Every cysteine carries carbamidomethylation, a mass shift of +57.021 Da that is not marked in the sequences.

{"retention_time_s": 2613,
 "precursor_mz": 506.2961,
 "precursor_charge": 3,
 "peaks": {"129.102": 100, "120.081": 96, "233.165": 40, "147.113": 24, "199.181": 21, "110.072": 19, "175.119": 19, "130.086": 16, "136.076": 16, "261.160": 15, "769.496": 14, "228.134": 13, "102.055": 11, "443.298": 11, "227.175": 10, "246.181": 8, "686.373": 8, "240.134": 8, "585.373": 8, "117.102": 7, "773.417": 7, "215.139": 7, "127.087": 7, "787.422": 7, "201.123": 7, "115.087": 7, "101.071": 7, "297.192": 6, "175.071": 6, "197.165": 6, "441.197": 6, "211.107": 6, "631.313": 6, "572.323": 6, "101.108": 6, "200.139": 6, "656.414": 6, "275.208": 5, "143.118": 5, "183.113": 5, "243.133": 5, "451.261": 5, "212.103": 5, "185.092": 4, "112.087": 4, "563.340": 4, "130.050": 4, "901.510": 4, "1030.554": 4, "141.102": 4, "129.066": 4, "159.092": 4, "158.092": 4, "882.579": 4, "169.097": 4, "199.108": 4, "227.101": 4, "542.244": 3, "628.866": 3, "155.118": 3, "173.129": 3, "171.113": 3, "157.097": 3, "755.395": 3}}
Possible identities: {"FLILEKDNTPAKK": 0.99}
Modified residues: none
Molecular formula: C70H117N17O20
Mass error: +0.3 ppm
Cleavages seen: 8 of 12
Protein match: Collagen alpha-1(XVII) chain (COL17A1, Q9UMD9)
Residues: 344-356
Precursor neutral mass: 1515.866 Da
Order not shown by the fragments: F1-L2, D7-T9, P10-A11
Fragment annotation: 147.113 (y(1)), 275.208 (y(2)), 443.298 (y(4)), 773.417 (y(7)), 901.510 (y(8)), 451.261 (y(8)(2+)), 1030.554 (y(9)), 572.323 (y(10)(2+)), 628.866 (y(11)(2+)), 261.160 (b(2)), 129.102 (y(1)-H2O), 130.086 (y(1)-NH3), 233.165 (a(2)), 297.192 (PAK internal), 101.108 (immonium K), 102.055 (immonium E), 120.081 (immonium F)

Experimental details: Source organism: Homo sapiens. Culture supernatants and isolated exosomes from mock- or RSV-infected epithelial cells; quantitative shotgun proteomics on a Q Exactive. The protease used was trypsin. Fragmentation technique: HCD.